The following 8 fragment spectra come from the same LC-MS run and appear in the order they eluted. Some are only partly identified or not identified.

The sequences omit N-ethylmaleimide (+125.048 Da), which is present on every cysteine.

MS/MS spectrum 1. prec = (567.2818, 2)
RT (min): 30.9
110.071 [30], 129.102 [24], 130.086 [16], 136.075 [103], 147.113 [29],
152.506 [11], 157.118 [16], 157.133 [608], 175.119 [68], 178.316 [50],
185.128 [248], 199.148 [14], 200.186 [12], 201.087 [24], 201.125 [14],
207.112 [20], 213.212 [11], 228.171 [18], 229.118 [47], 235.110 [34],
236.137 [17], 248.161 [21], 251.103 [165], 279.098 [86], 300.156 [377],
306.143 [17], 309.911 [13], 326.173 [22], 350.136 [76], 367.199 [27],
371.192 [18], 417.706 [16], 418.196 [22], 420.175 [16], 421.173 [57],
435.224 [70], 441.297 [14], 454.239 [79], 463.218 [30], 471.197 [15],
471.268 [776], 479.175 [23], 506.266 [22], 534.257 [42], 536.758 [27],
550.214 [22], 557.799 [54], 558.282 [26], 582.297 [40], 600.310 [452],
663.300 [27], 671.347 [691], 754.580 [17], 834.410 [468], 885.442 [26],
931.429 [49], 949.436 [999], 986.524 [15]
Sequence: ALDYAEPAQR [0.99]
Fragment matches: 136.075 imm Y, 157.133 a2, 175.119 y1, 185.128 b2, 201.087 internal AE, 201.125 internal LD-CO, 207.112 internal YA-CO, 229.118 internal LD, 235.110 internal YA, 251.103 internal DY-CO, 279.098 internal DY, 300.156 b3, 350.136 internal DYA, 417.706 y7++, 435.224 a4, 454.239 y4-NH3, 463.218 b4, 471.268 y4, 479.175 internal DYAE, 534.257 b5, 558.282 precursor-H2O++, 582.297 y5-H2O, 600.310 y5, 663.300 b6, 671.347 y6, 834.410 y7, 931.429 y8-H2O, 949.436 y8

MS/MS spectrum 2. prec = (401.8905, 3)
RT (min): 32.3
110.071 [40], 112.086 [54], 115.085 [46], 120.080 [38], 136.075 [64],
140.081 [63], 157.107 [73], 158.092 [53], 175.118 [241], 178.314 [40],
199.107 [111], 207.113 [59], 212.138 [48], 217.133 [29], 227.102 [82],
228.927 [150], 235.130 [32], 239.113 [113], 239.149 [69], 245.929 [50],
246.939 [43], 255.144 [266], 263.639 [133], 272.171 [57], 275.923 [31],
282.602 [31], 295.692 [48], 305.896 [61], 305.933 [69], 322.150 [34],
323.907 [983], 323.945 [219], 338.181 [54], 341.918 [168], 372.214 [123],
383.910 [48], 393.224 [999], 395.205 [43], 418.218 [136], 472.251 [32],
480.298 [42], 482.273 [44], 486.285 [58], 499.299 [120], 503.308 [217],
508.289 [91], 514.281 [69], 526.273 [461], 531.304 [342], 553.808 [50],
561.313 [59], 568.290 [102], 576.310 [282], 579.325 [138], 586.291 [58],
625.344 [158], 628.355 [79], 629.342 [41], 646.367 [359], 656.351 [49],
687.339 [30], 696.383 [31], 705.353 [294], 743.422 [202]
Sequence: THVGLAVGT[-18.0106]PNR [0.85]
Fragment matches: 110.071 imm H, 112.086 imm R-NH3, 157.107 y1-H2O, 158.092 y1-NH3, 175.118 y1, 235.130 y4++, 239.113 b2, 263.639 y5++, 338.181 b3, 395.205 b4, 508.289 b5, 526.273 y5, 561.313 b6-H2O, 579.325 b6, 625.344 y6, 696.383 y7

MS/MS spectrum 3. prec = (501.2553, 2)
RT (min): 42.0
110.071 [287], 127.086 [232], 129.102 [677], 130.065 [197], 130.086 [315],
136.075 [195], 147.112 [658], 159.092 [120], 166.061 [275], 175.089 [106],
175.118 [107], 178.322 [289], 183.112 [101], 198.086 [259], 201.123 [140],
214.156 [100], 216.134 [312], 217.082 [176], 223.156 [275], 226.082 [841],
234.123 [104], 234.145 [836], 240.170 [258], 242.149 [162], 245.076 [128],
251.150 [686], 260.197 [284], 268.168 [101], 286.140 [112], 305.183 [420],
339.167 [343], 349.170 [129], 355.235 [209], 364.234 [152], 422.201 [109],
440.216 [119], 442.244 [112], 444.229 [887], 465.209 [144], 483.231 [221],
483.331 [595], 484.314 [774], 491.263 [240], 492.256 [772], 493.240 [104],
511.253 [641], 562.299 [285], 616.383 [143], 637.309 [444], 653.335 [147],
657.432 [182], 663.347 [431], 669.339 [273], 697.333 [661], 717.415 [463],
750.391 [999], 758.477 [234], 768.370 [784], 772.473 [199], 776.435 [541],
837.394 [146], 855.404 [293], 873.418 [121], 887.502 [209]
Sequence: QD[-18.0106]ITAWASK [0.90]
Fragment matches: 129.102 y1-H2O, 130.086 y1-NH3, 147.112 y1, 159.092 imm W, 198.086 a2, 216.134 y2-H2O, 226.082 b2, 234.145 y2, 305.183 y3, 339.167 b3, 422.201 b4-H2O, 440.216 b4, 491.263 y4, 492.256 precursor-H2O++, 493.240 b5-H2O, 511.253 b5, 562.299 y5, 663.347 y6, 669.339 a6, 697.333 b6, 768.370 b7, 776.435 y7, 837.394 b8-H2O, 855.404 b8

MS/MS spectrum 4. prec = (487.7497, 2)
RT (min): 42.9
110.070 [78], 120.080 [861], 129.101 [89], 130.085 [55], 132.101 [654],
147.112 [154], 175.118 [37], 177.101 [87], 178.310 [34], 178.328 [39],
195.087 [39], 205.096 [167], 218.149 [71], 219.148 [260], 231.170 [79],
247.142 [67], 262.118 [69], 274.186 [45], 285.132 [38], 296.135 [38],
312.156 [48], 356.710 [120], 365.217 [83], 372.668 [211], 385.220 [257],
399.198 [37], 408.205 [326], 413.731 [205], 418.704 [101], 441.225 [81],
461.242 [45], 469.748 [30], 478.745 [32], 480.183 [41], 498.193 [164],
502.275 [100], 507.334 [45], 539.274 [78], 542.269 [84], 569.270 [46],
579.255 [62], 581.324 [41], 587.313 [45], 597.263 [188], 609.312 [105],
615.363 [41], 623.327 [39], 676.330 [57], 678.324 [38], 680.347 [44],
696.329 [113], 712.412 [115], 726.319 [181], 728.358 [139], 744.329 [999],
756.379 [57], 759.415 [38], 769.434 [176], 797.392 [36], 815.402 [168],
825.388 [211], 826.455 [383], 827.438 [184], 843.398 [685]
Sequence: FVGHTSDVL [0.99]
Fragment matches: 110.070 imm H, 120.080 imm F, 132.101 y1, 195.087 internal GH, 219.148 a2, 231.170 y2, 247.142 b2, 296.135 internal GHT, 372.668 b7++, 441.225 b4, 478.745 precursor-H2O++, 542.269 b5, 726.319 b7-H2O, 728.358 y7, 744.329 b7, 815.402 a8, 825.388 b8-H2O, 827.438 y8, 843.398 b8

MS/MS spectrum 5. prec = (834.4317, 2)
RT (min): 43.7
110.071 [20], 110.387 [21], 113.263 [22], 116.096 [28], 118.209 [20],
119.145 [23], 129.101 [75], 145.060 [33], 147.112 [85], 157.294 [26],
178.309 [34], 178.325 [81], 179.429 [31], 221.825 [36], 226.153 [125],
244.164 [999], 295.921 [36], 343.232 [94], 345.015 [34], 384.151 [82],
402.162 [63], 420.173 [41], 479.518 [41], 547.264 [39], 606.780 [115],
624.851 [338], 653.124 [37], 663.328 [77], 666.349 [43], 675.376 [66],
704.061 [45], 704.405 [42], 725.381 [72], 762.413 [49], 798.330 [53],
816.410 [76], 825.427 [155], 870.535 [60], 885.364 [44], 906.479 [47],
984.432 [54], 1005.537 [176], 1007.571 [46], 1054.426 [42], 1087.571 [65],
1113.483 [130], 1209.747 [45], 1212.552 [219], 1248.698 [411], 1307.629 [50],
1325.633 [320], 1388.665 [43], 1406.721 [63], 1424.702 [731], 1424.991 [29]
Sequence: SGSSTPSGHSVEVLVPK [0.99]
Fragment matches: 110.071 imm H, 129.101 y1-H2O, 145.060 b2, 147.112 y1, 226.153 y2-H2O, 244.164 y2, 343.232 y3, 402.162 b5-H2O, 420.173 b5, 606.780 b13++, 624.851 y12++, 663.328 b14++, 675.376 y13++, 762.413 y15++, 798.330 b9, 825.427 precursor-H2O++, 870.535 y8, 885.364 b10, 984.432 b11, 1007.571 y9, 1113.483 b12, 1212.552 b13, 1248.698 y12, 1307.629 b14-H2O, 1325.633 b14, 1424.702 b15

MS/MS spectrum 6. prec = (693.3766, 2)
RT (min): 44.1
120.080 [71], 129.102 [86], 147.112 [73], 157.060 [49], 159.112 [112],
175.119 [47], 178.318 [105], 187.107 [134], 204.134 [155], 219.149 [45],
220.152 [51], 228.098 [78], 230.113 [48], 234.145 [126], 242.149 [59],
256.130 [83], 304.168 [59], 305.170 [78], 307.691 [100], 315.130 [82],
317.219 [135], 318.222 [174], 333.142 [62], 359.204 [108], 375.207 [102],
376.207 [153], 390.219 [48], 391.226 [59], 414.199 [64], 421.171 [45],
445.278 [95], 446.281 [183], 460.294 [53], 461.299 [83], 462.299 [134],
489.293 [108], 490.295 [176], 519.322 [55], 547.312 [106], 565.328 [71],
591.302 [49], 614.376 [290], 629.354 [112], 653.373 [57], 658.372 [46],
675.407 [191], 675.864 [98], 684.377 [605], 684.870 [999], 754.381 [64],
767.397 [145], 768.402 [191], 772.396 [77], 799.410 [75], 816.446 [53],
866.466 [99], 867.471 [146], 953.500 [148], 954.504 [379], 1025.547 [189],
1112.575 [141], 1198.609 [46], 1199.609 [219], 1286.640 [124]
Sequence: QGGTLISDVRPSR [0.55]
Fragment matches: 175.119 y1, 359.204 y3, 614.376 y5, 629.354 y12++, 684.377 precursor-H2O++, 684.870 precursor-NH3++, 754.381 b8-H2O, 772.396 b8, 799.410 y7-NH3, 816.446 y7

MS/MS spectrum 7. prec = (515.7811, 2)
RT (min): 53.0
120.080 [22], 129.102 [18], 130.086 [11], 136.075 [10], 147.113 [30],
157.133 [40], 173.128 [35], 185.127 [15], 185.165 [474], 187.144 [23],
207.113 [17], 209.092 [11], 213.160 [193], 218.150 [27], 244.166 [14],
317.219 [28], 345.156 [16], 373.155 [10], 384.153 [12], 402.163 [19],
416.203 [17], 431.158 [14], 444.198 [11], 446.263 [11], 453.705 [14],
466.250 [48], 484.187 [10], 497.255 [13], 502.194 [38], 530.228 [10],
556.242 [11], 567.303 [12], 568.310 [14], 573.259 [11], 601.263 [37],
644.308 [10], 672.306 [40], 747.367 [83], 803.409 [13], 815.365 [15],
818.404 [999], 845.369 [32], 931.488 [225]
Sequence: VLAD[-18.0106]GFEVAK [0.80]
Fragment matches: 120.080 imm F, 129.102 y1-H2O, 130.086 y1-NH3, 147.113 y1, 157.133 internal LA-CO, 185.127 internal LA, 185.165 a2, 213.160 b2, 218.150 y2, 317.219 y3, 431.158 internal D[-18.0106]GFE, 446.263 y4, 466.250 y9++, 747.367 y7, 818.404 y8, 931.488 y9

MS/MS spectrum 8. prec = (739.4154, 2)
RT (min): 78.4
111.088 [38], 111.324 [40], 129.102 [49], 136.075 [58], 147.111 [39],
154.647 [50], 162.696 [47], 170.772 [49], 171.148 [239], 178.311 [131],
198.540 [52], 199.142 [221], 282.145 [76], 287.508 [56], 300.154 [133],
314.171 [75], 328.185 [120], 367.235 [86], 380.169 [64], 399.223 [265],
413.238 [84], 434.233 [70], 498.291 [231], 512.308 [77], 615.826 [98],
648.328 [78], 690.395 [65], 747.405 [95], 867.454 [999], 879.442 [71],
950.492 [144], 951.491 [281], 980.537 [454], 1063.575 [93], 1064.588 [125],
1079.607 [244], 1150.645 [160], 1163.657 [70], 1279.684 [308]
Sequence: VVEAVIPANLLD[-18.0106]DK [0.20]; or VVEAVIPANLLDD[-18.0106]K [0.20]
Fragment matches (first sequence): 129.102 y1-H2O, 147.111 y1, 171.148 a2, 199.142 b2, 282.145 internal VEA-H2O, 300.154 internal VEA, 328.185 b3, 399.223 b4, 413.238 internal EAVI, 434.233 y8++, 498.291 b5, 867.454 y8, 980.537 y9, 1079.607 y10, 1150.645 y11, 1279.684 y12

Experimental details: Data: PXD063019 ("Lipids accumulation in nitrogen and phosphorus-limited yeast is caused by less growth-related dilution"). Organisms in this study: Yarrowia lipolytica and Rhodotorula toruloides. Experimental condition: strain: IFO0880; material: cells; method: label-free data-dependent acquisition, Orbitrap Fusion Lumos. Proteolytic enzyme: trypsin. The method of fragmentation was HCD.